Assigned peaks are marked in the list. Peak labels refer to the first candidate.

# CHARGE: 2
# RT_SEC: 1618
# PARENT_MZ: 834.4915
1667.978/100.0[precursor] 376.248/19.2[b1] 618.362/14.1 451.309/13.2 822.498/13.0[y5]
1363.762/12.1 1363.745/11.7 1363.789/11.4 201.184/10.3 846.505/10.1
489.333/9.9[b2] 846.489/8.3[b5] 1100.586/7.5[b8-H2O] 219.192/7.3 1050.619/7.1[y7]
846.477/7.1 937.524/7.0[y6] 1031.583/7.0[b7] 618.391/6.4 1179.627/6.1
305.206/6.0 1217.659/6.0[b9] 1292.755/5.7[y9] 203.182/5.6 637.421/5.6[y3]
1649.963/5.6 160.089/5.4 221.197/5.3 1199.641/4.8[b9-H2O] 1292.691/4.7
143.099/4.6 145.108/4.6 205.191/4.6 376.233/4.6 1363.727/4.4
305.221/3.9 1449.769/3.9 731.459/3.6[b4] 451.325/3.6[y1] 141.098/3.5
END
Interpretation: (+304.21)-ALELDGQSVK(+304.21)
Estimated confidence: firm
Could also be: -
Intensity explained: 54% | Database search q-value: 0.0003 | From protein: E3 ubiquitin-protein ligase CHIP (Stub1, Q9WUD1) | Observed mass: 1666.968 Da

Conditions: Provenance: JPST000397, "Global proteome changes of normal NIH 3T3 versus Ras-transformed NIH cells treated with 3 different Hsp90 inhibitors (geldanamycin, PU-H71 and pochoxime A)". The sample was taken from Mus musculus. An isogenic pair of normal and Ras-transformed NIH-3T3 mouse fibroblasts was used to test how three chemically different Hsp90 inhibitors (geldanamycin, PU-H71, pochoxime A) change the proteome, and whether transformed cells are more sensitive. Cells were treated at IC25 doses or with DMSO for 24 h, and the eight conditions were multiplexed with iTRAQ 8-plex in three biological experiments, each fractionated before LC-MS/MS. Conditions of this sample: material: cultured fibroblast cells; time: 24 h treatment; medium: DMEM with 10% fetal bovine serum; mixed in run: normal NIH-3T3 and Ras-transformed NIH-3T3 cells treated with vehicle (DMSO), geldanamycin, PU-H71 or pochoxime A. The protease here was trypsin. The data come from TripleTOF 5600.